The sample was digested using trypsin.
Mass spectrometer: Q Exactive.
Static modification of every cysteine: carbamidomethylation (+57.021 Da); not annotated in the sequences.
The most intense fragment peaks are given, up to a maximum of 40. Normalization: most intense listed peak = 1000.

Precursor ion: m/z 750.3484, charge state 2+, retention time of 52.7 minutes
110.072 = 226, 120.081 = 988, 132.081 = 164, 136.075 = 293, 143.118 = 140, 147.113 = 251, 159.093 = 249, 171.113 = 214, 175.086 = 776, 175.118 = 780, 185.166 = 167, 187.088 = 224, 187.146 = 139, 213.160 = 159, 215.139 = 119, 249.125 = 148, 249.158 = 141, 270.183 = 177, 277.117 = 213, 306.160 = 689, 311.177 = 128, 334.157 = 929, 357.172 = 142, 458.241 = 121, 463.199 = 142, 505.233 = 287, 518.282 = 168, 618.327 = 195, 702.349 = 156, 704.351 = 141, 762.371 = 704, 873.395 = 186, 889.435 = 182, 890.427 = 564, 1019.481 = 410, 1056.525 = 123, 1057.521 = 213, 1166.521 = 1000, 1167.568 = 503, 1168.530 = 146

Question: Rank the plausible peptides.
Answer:
- FWFEQGSLSNER (99%)

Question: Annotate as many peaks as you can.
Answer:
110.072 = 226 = ?, 120.081 = 988 = F immonium, 132.081 = 164 = ?, 136.075 = 293 = ?, 143.118 = 140 = ?, 147.113 = 251 = ?, 159.093 = 249 = W immonium, 171.113 = 214 = ?, 175.086 = 776 = ?, 175.118 = 780 = y1, 185.166 = 167 = ?, 187.088 = 224 = ?, 187.146 = 139 = ?, 213.160 = 159 = ?, 215.139 = 119 = ?, 249.125 = 148 = int FE-CO, 249.158 = 141 = ?, 270.183 = 177 = ?, 277.117 = 213 = int FE, 306.160 = 689 = a2, 311.177 = 128 = ?, 334.157 = 929 = b2, 357.172 = 142 = ?, 458.241 = 121 = ?, 463.199 = 142 = int WFE, 505.233 = 287 = y4, 518.282 = 168 = ?, 618.327 = 195 = y5, 702.349 = 156 = ?, 704.351 = 141 = ?, 762.371 = 704 = y7, 873.395 = 186 = y8-NH3, 889.435 = 182 = ?, 890.427 = 564 = y8, 1019.481 = 410 = y9, 1056.525 = 123 = ?, 1057.521 = 213 = ?, 1166.521 = 1000 = y10, 1167.568 = 503 = ?, 1168.530 = 146 = ?